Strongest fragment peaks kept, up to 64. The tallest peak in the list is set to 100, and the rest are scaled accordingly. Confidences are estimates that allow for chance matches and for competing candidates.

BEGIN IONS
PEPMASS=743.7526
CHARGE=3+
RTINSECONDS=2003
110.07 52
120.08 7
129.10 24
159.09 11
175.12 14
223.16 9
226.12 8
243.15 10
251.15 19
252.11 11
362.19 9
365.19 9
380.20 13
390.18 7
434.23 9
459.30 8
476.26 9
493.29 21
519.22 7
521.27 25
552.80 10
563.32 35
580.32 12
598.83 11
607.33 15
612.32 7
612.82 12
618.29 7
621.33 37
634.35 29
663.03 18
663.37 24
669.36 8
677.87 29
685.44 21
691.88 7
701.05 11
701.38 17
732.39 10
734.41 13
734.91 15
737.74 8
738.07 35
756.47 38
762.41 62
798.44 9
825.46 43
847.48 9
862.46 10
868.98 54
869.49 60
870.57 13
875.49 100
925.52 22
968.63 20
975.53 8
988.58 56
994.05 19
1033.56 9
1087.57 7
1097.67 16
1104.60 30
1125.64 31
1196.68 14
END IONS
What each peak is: 175.12 -> y1 | 434.23 -> y4 | 521.27 -> y5 | 634.35 -> y6 | 762.41 -> y7 | 875.49 -> y8 | 988.58 -> y9 | 1125.64 -> y10 | 563.32 -> y10^2+ | 1196.68 -> y11 | 691.88 -> y12^2+ | 825.46 -> y15^2+ | 868.98 -> y16^2+ | 925.52 -> y17^2+ | 994.05 -> y18^2+ | 663.03 -> y18^3+ | 701.05 -> y19^3+ | 243.15 -> b2 | 380.20 -> b3 | 493.29 -> b4 | 580.32 -> b5 | 847.48 -> b8 | 1033.56 -> b9 | 1104.60 -> b10 | 552.80 -> b10^2+ | 621.33 -> b11^2+ | 677.87 -> b12^2+ | 734.41 -> b13^2+ | 798.44 -> b14^2+ | 226.12 -> b2-NH3 | 362.19 -> b3-H2O | 476.26 -> b4-NH3 | 1087.57 -> b10-NH3 | 612.82 -> b11-NH3^2+ | 669.36 -> b12-NH3^2+ | 737.74 -> precursor-H2O^3+ | 738.07 -> precursor-NH3^3+ | 223.16 -> int HL-CO | 251.15 -> int HL | 252.11 -> int NH | 365.19 -> int NHL | 110.07 -> immonium H | 159.09 -> immonium W | 663.37 -> y18^3+ iso1 | 701.38 -> y19^3+ iso1 | 734.91 -> b13^2+ iso1
Suggested sequence: KNHLSPGLWAHLIQLSGTTR
Est. probability: 0.90
Modified residues: none
Chemical formula: C100H161N31O27
Theoretical neutral mass: 2228.2178 Da
Mass error: +8.1 ppm
Share of listed intensity explained: 78%
Backbone bonds with an ion: 15 of 19
Likely co-fragmented peptide: FGGQEVIAGNIIIR/2 at m/z 743.92, with 390.18 -> b4 | 519.22 -> b5 | 618.29 -> b6 | 685.44 -> y6 | 756.47 -> y7 | 968.63 -> y9 | 1097.67 -> y10

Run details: The origin of the sample is Akkermansia muciniphila ATCC BAA-835. The sample: strain: MucT (ATCC BAA-835); material: cells; medium: basal medium; treatment: vehicle control; time: 12 h. Digestion enzyme: trypsin. Instrument: Orbitrap Exploris 480 (fragmentation by HCD).